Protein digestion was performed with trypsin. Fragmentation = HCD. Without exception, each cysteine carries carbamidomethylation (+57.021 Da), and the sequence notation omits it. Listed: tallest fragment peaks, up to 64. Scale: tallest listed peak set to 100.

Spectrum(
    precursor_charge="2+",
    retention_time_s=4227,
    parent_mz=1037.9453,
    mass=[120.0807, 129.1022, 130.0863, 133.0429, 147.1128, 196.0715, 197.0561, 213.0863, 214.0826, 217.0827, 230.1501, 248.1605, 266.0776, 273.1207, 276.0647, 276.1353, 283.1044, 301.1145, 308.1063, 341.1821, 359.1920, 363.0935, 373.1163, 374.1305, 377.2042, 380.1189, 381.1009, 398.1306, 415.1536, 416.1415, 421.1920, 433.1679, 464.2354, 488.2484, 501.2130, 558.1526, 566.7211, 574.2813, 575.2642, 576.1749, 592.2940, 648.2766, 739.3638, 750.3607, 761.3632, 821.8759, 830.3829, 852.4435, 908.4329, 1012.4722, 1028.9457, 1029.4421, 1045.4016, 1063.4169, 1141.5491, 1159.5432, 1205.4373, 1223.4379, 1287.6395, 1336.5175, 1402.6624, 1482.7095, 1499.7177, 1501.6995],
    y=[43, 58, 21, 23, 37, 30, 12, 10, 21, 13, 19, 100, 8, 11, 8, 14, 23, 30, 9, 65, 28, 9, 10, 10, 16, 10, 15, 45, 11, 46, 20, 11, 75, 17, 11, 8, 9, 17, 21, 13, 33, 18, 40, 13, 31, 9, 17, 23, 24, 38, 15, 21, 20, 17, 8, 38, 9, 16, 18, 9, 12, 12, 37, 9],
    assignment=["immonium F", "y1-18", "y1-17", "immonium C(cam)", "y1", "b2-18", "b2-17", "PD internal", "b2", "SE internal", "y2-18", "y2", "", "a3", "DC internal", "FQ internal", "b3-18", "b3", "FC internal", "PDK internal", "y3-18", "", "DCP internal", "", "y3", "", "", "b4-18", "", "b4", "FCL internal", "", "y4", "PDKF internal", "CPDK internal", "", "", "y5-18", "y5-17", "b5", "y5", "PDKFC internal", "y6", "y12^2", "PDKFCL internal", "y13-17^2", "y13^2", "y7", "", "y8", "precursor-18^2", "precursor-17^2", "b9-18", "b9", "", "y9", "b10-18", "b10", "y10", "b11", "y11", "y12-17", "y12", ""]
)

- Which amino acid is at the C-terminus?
  It is lysine (K).

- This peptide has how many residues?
  17 residues long.

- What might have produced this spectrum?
  [+42.0106]-NGSDCPDKFCLFQSETK
How sure: 0.99

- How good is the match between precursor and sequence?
  theoretical_mz=1037.9459; error=-0.6 ppm.

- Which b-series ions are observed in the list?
  b2, b3, b4, b5, b9, b10 and b11.

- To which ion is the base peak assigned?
  It is y2 at m/z 248.1605: the last 2 residues (TK), charge 1+.